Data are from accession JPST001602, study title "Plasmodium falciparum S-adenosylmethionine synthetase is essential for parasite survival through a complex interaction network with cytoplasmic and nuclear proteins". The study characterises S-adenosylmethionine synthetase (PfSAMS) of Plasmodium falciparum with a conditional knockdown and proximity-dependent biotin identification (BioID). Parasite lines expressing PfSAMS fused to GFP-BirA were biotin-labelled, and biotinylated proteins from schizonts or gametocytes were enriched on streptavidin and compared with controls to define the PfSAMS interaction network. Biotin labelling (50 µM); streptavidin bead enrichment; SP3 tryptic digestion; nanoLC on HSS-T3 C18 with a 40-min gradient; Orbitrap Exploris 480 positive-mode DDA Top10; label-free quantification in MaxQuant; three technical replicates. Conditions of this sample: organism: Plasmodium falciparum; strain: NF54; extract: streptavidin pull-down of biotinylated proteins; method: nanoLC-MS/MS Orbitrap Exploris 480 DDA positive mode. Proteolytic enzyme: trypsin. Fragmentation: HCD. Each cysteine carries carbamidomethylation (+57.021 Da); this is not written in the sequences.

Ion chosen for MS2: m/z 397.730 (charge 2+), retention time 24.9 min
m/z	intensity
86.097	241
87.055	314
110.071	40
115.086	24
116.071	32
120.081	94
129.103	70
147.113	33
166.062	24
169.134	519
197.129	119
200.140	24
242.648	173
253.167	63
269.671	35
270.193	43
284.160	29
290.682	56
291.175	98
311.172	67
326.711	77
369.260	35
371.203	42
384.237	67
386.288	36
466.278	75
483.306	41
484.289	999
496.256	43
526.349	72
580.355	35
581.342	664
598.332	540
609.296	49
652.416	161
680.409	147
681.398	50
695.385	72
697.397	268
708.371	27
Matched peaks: y1 +K 147.11, y5 598.33, y6 +P 695.39, b2 +VP 197.13, y1-H2O 129.10, a2 169.13, imm. L/I 86.10, imm. N 87.06, imm. H 110.07
Call: VPISHNK (0.85)
PTMs: none; Elemental formula: C35H59N11O10; Monoisotopic mass: 793.4446 Da